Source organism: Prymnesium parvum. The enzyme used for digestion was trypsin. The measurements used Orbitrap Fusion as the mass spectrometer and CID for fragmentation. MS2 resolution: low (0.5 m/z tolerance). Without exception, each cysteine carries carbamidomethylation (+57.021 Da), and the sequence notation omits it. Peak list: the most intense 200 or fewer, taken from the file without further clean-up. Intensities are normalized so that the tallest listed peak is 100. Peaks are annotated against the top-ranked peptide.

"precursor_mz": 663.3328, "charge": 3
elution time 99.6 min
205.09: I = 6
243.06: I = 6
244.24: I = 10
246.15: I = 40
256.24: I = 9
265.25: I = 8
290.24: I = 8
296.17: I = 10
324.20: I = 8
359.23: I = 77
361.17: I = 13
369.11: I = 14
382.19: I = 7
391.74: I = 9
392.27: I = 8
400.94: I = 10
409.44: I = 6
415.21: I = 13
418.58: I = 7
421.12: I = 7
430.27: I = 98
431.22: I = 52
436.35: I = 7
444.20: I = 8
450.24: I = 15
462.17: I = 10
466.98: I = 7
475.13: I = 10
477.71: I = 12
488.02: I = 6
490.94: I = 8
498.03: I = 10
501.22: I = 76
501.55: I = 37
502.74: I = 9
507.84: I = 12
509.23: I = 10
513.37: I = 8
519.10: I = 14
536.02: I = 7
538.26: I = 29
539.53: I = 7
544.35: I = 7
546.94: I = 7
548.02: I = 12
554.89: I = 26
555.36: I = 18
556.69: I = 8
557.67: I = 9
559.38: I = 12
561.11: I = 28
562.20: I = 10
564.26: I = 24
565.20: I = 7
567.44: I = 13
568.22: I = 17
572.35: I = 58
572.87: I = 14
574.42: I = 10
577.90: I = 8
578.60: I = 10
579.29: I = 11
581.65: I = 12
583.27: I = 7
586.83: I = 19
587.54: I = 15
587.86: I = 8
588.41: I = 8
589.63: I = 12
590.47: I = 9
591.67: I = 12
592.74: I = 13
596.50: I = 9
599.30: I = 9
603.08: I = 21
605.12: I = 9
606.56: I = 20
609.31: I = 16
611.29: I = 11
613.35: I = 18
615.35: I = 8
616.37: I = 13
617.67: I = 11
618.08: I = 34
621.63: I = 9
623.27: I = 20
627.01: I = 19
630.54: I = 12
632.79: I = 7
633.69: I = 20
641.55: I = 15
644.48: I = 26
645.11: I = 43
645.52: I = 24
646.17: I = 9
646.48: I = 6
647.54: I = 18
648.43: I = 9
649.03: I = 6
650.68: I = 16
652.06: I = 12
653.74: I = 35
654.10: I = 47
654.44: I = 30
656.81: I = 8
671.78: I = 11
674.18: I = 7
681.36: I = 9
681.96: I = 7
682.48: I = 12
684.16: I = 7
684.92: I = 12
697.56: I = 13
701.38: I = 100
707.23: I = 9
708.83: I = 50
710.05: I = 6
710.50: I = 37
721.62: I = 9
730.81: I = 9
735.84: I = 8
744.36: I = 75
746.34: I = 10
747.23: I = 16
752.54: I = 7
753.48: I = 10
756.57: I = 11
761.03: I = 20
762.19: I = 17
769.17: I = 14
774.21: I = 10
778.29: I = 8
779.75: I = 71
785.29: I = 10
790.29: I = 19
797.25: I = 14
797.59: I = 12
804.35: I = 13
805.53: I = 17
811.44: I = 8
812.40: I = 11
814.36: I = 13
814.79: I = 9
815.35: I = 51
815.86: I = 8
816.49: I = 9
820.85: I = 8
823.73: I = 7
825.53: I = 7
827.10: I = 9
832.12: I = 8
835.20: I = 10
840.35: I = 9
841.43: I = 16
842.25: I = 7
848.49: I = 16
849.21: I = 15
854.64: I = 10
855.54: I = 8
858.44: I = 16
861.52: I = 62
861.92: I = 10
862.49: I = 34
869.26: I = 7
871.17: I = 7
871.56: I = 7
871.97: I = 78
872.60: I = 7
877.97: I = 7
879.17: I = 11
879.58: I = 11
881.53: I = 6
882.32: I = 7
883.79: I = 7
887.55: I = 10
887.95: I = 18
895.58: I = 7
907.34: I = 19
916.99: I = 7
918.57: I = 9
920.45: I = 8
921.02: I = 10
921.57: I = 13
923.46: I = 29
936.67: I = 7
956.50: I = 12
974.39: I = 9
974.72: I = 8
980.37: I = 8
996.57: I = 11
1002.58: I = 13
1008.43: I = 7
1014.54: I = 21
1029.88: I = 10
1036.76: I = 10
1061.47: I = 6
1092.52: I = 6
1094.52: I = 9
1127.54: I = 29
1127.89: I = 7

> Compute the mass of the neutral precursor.
Taking the proton mass 1.00728 off the m/z and then multiplying by 3 gives 1986.977 Da.

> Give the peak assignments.
246.15 = y2, 359.23 = y3, 430.27 = y4, 501.22 = y5, 572.35 = y6, 701.38 = y7, 861.52 = y8, 596.50 = y11++, 296.17 = b3, 538.26 = b5, 710.50 = b7, 1014.54 = b10, 507.84 = b10++, 1127.54 = b11, 564.26 = b11++, 644.48 = b12++, 708.83 = b13++, 744.36 = b14++, 779.75 = b15++, 815.35 = b16++, 871.97 = b17++, 555.36 = y6-NH3 or b11-H2O++

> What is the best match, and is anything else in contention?
VPVLETASGCICEAAAIAR - near certain

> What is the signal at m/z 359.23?
The signal at m/z 359.23 is annotated y3: the last 3 residues (IAR), charge 1+.